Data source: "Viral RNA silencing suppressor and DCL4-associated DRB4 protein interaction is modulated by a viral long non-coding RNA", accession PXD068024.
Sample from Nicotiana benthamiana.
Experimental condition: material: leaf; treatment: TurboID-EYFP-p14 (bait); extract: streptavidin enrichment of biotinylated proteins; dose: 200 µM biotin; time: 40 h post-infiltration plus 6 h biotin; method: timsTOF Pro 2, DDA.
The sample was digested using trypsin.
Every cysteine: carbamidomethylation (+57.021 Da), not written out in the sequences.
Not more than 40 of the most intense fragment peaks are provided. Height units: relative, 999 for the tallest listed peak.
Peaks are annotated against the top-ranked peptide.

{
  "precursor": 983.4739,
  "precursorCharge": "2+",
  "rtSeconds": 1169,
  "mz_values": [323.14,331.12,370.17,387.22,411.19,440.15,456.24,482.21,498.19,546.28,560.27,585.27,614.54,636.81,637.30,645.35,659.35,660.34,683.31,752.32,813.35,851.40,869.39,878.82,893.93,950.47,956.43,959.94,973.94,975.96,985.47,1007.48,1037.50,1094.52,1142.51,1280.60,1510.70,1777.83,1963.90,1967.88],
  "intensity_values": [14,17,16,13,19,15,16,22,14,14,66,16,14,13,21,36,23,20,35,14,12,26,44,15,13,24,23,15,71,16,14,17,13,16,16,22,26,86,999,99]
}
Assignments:
m/z 645.35: y6
m/z 1510.70: y15
m/z 950.47: y9
m/z 456.24: b5
m/z 546.28: y5
m/z 1037.50: y10
Proposed sequence: EGAVVSASDISASM[+15.9949]VAEAQK (0.90)
Chemical formula: C80H136N22O33S
Bonds covered: 5 of 19
Stretches of unproven order: E1-V5, S6-I10, A12-M14, A16-K20
Probably mixed in: NAHSATTWSGQYVGGAEAR, charge 2, m/z 981.95; its peaks: y6 560.27, y7 659.35, b7 683.31, b8 869.39, y11 1094.52, y12 1280.60, y17 1777.83